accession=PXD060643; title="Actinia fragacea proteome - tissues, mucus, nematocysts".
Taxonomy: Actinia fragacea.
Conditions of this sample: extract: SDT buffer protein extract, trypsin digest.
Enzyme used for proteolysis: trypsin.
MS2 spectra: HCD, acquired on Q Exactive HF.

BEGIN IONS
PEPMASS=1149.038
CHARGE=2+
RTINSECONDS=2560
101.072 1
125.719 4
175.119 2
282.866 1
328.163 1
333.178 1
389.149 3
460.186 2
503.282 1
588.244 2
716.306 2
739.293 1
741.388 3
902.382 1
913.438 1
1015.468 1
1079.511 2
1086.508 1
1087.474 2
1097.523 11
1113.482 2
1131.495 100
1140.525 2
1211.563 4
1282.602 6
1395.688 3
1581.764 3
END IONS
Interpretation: MEQAQQWLANPSGDHTGLGEK (secure, 99%)
Formula: C97H149N29O34S; Calculated monoisotopic mass: 2296.0542 Da; Explained intensity: 32%; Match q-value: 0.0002
Matched peaks: 333.178 y3, 503.282 y5, 741.388 y7, 913.438 y9, 1097.523 y11, 1211.563 y12, 1282.602 y13, 1395.688 y14, 1581.764 y15, 389.149 b3, 460.186 b4, 588.244 b5, 716.306 b6, 902.382 b7, 1015.468 b8, 1086.508 b9, 1079.511 y11-H2O, 1140.525 prec-NH3 2+, 328.163 QAQ internal, 101.072 imm. Q